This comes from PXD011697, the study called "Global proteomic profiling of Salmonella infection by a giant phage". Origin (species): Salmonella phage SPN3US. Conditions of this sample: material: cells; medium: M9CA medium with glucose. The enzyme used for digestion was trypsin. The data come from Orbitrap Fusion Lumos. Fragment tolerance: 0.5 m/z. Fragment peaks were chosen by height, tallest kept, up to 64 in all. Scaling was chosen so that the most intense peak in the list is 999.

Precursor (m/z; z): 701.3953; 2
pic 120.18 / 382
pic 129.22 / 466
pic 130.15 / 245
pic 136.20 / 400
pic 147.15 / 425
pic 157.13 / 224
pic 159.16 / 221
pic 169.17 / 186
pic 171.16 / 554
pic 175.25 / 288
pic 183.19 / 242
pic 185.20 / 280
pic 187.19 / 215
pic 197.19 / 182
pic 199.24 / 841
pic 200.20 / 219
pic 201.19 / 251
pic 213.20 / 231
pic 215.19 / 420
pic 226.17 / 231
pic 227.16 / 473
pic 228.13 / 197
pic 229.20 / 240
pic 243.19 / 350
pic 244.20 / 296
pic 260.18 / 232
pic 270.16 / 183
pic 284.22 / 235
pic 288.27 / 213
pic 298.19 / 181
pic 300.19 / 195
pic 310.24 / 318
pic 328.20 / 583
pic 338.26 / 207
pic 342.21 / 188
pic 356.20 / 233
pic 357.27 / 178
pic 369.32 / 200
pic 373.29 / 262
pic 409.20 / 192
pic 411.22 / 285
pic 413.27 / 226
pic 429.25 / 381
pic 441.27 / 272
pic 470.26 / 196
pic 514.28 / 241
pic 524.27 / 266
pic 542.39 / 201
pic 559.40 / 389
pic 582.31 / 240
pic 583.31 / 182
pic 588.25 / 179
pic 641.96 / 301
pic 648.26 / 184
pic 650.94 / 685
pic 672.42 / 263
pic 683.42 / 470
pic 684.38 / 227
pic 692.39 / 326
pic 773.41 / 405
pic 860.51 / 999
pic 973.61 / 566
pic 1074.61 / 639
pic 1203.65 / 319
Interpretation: TPETLSTLGELLK
How sure: 0.99
Molecular formula: C62H108N14O22
Precursor error: -0.2 ppm
Intensity explained: 50%
Protein's organism: Salmonella phage
Observed mass: 1400.776 Da
Residues the ladder does not order: G9-E10
Peak labels: 147.15 y1, 260.18 y2, 373.29 y3, 559.40 y5, 672.42 y6, 773.41 y7, 860.51 y8, 973.61 y9, 1074.61 y10, 1203.65 y11, 650.94 y12++, 199.24 b2, 328.20 b3, 429.25 b4, 542.39 b5, 129.22 y1-H2O, 356.20 y3-NH3, 310.24 b3-H2O, 411.22 b4-H2O, 524.27 b5-H2O, 171.16 a2, 300.19 a3, 514.28 a5, 692.39 precursor-H2O++